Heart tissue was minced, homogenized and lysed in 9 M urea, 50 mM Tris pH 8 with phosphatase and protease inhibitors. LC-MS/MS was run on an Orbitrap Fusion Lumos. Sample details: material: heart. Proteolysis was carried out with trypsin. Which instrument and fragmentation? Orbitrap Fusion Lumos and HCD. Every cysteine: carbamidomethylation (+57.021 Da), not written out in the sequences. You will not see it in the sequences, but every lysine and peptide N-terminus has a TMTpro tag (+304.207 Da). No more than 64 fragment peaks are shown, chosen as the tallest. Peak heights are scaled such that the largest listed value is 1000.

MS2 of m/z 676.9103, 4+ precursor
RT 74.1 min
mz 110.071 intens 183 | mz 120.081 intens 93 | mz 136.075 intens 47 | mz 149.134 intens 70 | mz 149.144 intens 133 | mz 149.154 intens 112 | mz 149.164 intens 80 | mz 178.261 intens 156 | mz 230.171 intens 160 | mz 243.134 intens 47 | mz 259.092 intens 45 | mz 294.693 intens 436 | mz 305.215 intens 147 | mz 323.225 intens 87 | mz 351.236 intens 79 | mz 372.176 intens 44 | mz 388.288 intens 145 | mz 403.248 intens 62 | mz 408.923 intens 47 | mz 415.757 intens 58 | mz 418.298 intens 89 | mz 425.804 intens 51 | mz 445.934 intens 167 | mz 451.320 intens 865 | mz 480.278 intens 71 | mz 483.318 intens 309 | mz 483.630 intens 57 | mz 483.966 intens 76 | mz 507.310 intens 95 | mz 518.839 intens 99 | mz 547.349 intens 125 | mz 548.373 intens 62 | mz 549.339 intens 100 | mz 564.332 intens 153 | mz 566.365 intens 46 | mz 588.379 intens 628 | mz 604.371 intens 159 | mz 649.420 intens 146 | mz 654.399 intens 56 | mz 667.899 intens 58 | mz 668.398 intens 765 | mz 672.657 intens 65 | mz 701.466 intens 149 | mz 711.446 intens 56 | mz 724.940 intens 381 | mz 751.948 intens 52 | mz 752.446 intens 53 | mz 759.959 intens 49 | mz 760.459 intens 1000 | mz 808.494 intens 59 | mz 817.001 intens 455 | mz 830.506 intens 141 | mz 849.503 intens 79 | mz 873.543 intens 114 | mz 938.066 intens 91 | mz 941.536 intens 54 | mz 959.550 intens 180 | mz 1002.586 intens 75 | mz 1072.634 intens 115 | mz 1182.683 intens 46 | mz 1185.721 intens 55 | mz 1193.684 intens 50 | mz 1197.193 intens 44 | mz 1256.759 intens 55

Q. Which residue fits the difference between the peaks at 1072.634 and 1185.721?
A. The gap is 113.087, which matches leucine or isoleucine (L/I), residue mass 113.084.

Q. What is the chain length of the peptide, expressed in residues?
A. Residues: 16.

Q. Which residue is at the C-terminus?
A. K (lysine).

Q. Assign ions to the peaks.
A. 451.320 y1+ +K, 588.379 y2+ +H, 294.693 y2++, 701.466 y3+ +L, 351.236 y3++, 830.506 y4+ +E, 415.757 y4++, 959.550 y5+ +E, 480.278 y5++, 1072.634 y6+ +I, 1185.721 y7+ +L, 1256.759 y8+ +A, 425.804 b2++ +KL, 483.318 b3++ +D, 518.839 b4++ +A, 547.349 b5++ +G, 604.371 b6++ +N, 668.398 b7++ +Q, 724.940 b8++ +L, 760.459 b9++ +A, 817.001 b10++ +L, 873.543 b11++ +I, 938.066 b12++ +E, 1002.586 b13++ +E, 941.536 y5-H2O+, 751.948 b9-NH3++, 808.494 b10-NH3++, 672.657 prec-NH3++++, 243.134 internal IE, 259.092 internal EE, 372.176 internal IEE, 110.071 H immonium, 305.215 intact tag, 752.446 b9-NH3++ isotope

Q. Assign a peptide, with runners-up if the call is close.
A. KLDAGNQLALIEELHK (99%)

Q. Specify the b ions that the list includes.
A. b2, b3, b4, b5, b6, b7, b8, b9, b10, b11, b12 and b13.